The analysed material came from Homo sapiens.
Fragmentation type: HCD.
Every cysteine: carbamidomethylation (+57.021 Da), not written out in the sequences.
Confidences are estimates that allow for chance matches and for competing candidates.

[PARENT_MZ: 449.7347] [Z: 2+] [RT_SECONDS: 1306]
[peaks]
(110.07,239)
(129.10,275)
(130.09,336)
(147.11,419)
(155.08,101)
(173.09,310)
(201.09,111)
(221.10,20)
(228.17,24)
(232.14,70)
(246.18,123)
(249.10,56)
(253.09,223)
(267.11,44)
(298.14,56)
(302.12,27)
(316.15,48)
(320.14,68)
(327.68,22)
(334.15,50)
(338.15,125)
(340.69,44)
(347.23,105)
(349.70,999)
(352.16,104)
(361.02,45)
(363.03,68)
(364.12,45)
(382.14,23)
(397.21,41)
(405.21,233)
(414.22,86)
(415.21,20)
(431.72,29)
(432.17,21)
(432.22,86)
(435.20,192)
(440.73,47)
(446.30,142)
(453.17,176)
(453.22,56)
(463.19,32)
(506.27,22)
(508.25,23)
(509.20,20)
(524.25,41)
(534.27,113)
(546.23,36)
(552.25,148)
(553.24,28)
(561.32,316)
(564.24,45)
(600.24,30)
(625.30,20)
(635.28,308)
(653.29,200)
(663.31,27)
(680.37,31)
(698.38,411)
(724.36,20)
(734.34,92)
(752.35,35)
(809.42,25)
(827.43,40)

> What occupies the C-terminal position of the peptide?
Lysine (K)

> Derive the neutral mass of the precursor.
897.455 Da, calculated as (m/z − 1.00728) × 2.

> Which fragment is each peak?
y1 +K 147.11; y2 +V 246.18; y3 +T 347.23; y4 +V 446.30; y5 +D 561.32; y6 +H 698.38; y6²⁺ 349.70; y7 +E 827.43; y7²⁺ 414.22; b2 +AE 201.09; b3 +H 338.15; b4 +D 453.17; b6 +VT 653.29; b7 +V 752.35; y1-H2O 129.10; y1-NH3 130.09; y2-H2O 228.17; y6-H2O 680.37; y6-H2O²⁺ 340.69; y7-H2O 809.42; y7-H2O²⁺ 405.21; b3-H2O 320.14; b6-H2O 635.28; b7-H2O 734.34; a2 173.09; a6 625.30; a7 724.36; p-H2O²⁺ 440.73; int(EH-H2O) 249.10; int(HD) 253.09; int(EH) 267.11; int(DVT-H2O) 298.14; int(DVT) 316.15; int(HDV) 352.16; int(EHD-H2O) 364.12; int(EHD) 382.14; Imm-H 110.07

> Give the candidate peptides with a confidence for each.
1) AEHDVTVK - secure

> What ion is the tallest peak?
m/z 349.70 represents y6²⁺, namely the last 6 residues (HDVTVK), charge 2+.

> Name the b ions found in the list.
b2, b3, b4, b6 and b7.